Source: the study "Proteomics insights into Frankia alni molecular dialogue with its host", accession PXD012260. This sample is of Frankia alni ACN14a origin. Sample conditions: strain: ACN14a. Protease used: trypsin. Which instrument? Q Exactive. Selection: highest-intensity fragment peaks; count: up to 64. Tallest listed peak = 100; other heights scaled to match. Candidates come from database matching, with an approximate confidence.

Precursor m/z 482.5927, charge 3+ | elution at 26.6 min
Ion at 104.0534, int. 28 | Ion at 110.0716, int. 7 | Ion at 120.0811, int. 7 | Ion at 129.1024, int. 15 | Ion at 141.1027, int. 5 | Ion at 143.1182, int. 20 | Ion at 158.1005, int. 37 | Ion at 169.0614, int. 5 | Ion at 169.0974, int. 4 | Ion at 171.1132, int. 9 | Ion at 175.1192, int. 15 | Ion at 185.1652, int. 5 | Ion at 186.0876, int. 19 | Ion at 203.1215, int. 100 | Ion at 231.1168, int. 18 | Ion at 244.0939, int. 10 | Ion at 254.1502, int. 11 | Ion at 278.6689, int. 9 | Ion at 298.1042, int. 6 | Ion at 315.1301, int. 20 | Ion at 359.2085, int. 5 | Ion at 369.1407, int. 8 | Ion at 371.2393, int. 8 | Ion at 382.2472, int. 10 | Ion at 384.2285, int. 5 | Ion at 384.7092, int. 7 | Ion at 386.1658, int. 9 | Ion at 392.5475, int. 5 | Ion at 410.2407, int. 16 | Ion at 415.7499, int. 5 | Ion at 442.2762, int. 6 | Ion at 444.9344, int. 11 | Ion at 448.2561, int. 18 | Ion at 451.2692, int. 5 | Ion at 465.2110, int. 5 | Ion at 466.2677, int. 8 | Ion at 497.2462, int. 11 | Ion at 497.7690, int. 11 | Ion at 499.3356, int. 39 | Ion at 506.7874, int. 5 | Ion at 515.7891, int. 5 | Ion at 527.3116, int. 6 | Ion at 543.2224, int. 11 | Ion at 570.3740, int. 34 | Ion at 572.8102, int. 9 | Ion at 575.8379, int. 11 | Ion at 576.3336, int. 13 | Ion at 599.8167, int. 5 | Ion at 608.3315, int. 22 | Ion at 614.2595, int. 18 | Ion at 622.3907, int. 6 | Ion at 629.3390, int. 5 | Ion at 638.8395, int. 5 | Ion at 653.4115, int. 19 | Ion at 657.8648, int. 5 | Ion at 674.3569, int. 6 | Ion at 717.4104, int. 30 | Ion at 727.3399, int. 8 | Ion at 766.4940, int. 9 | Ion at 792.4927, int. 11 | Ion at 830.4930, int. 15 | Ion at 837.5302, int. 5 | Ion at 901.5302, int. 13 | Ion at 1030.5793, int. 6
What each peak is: [(499.3356, "y4+"), (570.3740, "y5+"), (717.4104, "y6+"), (359.2085, "y6++"), (830.4930, "y7+"), (415.7499, "y7++"), (901.5302, "y8+"), (451.2692, "y8++"), (1030.5793, "y9+"), (515.7891, "y9++"), (572.8102, "y10++"), (608.3315, "y11++"), (657.8648, "y12++"), (231.1168, "b2+"), (129.1024, "y1-H2O+"), (653.4115, "y6-CH4SO+"), (766.4940, "y7-CH4SO+"), (837.5302, "y8-CH4SO+"), (506.7874, "y9-H2O++"), (576.3336, "y11-CH4SO++"), (599.8167, "y11-NH3++"), (203.1215, "a2+"), (141.1027, "int AP-CO"), (143.1182, "int VA-CO"), (169.0974, "int AP"), (171.1132, "int VA"), (186.0876, "int AN"), (244.0939, "int NE"), (315.1301, "int ANE"), (386.1658, "int ANEA"), (104.0534, "immonium M")]
First choice: MVANEALM(ox)APVRK [very strong, 99%]
PTMs: oxidation on M8
Calculated monoisotopic mass: 1444.7530 Da
Matched intensity: 61%
Protein match: Oxidoreductase, short-chain dehydrogenase/reductase (FRAAL4026, Q0RIK0)
Protein positions: 207-219
Protein's organism: Frankia alni
Neutral mass: 1444.756 Da
Order not fixed by the main ion series: P10-K13